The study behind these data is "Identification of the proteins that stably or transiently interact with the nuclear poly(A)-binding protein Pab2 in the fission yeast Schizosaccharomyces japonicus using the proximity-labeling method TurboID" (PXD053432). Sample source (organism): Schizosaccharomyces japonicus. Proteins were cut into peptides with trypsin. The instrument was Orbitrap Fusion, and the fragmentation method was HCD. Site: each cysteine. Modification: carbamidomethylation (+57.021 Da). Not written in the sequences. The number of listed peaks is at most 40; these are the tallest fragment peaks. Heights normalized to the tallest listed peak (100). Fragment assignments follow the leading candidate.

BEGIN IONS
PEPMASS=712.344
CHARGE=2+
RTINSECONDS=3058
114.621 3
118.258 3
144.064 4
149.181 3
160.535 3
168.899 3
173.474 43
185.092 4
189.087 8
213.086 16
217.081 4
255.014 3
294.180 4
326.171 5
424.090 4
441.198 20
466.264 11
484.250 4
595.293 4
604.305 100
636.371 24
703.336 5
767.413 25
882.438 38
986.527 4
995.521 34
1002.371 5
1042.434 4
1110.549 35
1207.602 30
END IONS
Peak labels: int(PD-CO) (185.09); a2 (189.09); int(PD) (213.09); b2 (217.08); y2 (294.18); int(PDL) (326.17); int(PDLD) (441.20); y4 (466.26); y11-H2O 2+ (595.29); y11 2+ (604.31); y6 (636.37); prec-H2O 2+ (703.34); y7 (767.41); y8 (882.44); y9 (995.52); y10 (1110.55); y11 (1207.60)
Best hit: DTPDLDMGLTAFK
Match confidence: almost certain
Modified residues: none | Elemental formula: C62H98N14O22S | Calculated monoisotopic mass: 1422.6701 Da | Backbone bonds with an ion: 8 of 12 | Protein: ATP-dependent 6-phosphofructokinase (pfk1, B6JW37) | Protein's organism: Schizosaccharomyces japonicus | Neutral mass: 1422.673 Da